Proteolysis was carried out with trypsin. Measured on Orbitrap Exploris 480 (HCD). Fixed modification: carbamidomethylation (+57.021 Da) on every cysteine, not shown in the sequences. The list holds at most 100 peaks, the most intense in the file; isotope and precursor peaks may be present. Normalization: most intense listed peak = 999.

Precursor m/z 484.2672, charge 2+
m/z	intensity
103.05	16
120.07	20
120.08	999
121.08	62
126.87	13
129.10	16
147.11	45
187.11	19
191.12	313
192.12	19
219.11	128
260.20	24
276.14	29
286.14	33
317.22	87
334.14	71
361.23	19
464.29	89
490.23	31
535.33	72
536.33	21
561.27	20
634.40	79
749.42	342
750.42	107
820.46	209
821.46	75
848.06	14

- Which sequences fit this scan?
  FADVAFGIK 99%

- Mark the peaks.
  immonium F at 120.08; immonium F 13C at 121.08; y1-18 at 129.10; y1 at 147.11; a2 at 191.12; a2 13C at 192.12; b2 at 219.11; y2 at 260.20; int(AFG) at 276.14; int(ADV) at 286.14; y3 at 317.22; b3 at 334.14; y4 at 464.29; y5 at 535.33; y5 13C at 536.33; y6 at 634.40; y7 at 749.42; y7 13C at 750.42; y8 at 820.46; y8 13C at 821.46

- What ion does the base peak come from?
  m/z 120.08 = immonium F; the immonium ion of phenylalanine.